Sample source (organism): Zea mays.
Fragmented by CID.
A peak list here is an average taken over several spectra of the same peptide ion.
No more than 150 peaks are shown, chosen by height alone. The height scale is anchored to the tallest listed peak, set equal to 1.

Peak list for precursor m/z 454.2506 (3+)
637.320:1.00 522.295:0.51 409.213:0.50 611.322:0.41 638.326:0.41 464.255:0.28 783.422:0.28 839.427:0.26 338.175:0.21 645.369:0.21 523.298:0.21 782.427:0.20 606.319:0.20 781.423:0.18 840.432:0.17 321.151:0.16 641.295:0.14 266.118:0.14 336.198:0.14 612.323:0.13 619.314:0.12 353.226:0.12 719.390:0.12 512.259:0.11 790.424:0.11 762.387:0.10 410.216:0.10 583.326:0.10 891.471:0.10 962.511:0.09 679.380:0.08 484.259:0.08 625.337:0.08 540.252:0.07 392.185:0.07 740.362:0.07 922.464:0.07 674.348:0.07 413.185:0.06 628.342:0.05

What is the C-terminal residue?
Arginine, symbol R.

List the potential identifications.
VVHQFLDLAYR, probability 0.99

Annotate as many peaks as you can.
338.175 y2+, 409.213 y3+, 522.295 y4+, 637.320 y5+, 336.198 b3+, 464.255 b4+, 611.322 b5+, 839.427 b7+, 321.151 y2-NH3+, 392.185 y3-NH3+, 619.314 y5-H2O+, 583.326 a5+, 266.118 int(HQ), 413.185 int(HQF), 512.259 int(VHQF), 410.216 y3+ M+1, 523.298 y4+ M+1, 612.323 b5+ M+1, 638.326 y5+ M+1, 840.432 b7+ M+1

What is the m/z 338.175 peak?
The identity of the m/z 338.175 peak is y2+: the last 2 residues (YR), charge 1+.

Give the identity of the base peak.
The ion at m/z 637.320 is y5+, corresponding to the last 5 residues (DLAYR), charge 1+.

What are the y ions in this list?
y2, y3, y4 and y5.